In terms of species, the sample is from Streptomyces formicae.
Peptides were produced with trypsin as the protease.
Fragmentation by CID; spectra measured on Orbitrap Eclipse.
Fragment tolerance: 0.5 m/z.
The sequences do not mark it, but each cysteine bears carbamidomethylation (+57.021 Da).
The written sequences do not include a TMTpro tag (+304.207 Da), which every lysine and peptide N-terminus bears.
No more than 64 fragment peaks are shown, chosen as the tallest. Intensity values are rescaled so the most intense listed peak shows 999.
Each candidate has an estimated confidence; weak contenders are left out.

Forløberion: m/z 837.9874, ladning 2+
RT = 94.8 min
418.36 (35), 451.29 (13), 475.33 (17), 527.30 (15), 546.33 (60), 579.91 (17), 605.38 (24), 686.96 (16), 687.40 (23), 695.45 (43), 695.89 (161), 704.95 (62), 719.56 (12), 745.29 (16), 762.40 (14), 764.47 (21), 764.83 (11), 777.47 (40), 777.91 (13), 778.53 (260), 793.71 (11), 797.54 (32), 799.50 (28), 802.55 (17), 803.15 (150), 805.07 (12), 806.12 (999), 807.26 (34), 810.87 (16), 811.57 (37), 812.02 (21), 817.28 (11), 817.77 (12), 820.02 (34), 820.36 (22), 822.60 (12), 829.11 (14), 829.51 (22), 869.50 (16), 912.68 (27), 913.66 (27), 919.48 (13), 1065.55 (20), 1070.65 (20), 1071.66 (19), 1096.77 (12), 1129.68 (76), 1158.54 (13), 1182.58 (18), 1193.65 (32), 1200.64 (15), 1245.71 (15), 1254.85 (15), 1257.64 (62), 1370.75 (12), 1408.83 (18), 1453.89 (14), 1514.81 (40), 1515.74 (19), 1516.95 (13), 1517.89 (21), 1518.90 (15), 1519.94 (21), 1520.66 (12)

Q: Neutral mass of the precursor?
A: 1673.960 Da, obtained as 2 × (m/z − 1.00728).

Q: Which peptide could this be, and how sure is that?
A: LQPLLLNWM[+15.9949]AR (highly likely)

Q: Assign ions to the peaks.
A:
- 806.12: y6+
- 1129.68: y9+
- 1257.64: y10+
- 546.33: b2+
- 418.36: b1+
- 807.26: y6+ isotope

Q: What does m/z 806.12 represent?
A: For m/z 806.12, the assignment is y6+: the last 6 residues (LNWMAR), charge 1+.

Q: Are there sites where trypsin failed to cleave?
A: Zero.

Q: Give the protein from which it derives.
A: 5'-deoxynucleotidase (KY5_3241, A0A291Q990), residues 156 to 166.